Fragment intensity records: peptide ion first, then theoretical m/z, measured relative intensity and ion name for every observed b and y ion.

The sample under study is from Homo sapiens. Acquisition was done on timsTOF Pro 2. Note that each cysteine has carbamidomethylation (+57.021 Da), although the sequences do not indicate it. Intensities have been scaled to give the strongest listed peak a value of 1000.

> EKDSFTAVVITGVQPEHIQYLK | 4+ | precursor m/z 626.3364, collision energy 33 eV
peak(551.319, 1000) y4
peak(763.422, 934) y13 2+
peak(801.462, 917) y6
peak(812.956, 873) y14 2+
peak(1311.706, 851) y11
peak(706.880, 829) y12 2+
peak(664.403, 807) y5
peak(545.793, 762) b10 2+
peak(878.425, 757) b8
peak(656.356, 685) y11 2+
peak(779.357, 563) b7
peak(977.494, 558) b9
peak(423.260, 530) y3
peak(708.320, 497) b6
peak(862.491, 486) y15 2+
peak(260.197, 414) y2
peak(373.172, 392) b3
peak(1027.557, 287) y8
peak(607.272, 188) b5

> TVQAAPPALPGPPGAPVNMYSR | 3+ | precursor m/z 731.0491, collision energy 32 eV
peak(594.795, 1000) y11 2+
peak(623.306, 975) y12 2+
peak(471.256, 951) b5
peak(1003.557, 833) b11
peak(996.012, 710) y20 2+
peak(671.832, 700) y13 2+
peak(860.946, 675) y17 2+
peak(896.464, 635) y18 2+
peak(400.219, 601) b4
peak(994.477, 601) y9
peak(769.366, 537) y6
peak(736.399, 517) b8
peak(1188.583, 503) y11
peak(866.419, 424) y7
peak(670.298, 325) y5
peak(1091.530, 315) y10
peak(329.182, 113) b3
peak(849.483, 49) b9

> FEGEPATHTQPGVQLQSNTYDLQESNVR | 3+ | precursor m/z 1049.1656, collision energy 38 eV
peak(463.182, 1000) b4
peak(1093.511, 952) b20 2+
peak(845.448, 860) y7
peak(904.434, 796) b17 2+
peak(604.305, 769) y5
peak(475.262, 667) y4
peak(796.889, 661) b15 2+
peak(860.918, 656) b16 2+
peak(1011.979, 618) b19 2+
peak(1271.596, 581) b23 2+
peak(1342.157, 554) y24 2+
peak(1024.506, 479) y18 2+
peak(1435.189, 473) y26 2+
peak(1224.585, 462) y10
peak(777.363, 452) y13 2+
peak(1425.661, 446) y12
peak(1123.538, 436) y9
peak(1098.485, 339) b10
peak(960.474, 280) y8
peak(740.347, 247) b14 2+

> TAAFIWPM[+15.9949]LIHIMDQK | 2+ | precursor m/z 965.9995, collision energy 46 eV
peak(391.198, 1000) b4
peak(504.282, 870) b5
peak(690.361, 798) b6
peak(1144.585, 659) y9
peak(634.323, 567) y5
peak(771.382, 500) y6
peak(884.466, 399) y7
peak(244.129, 394) b3
peak(275.171, 380) y2
peak(1241.638, 346) y10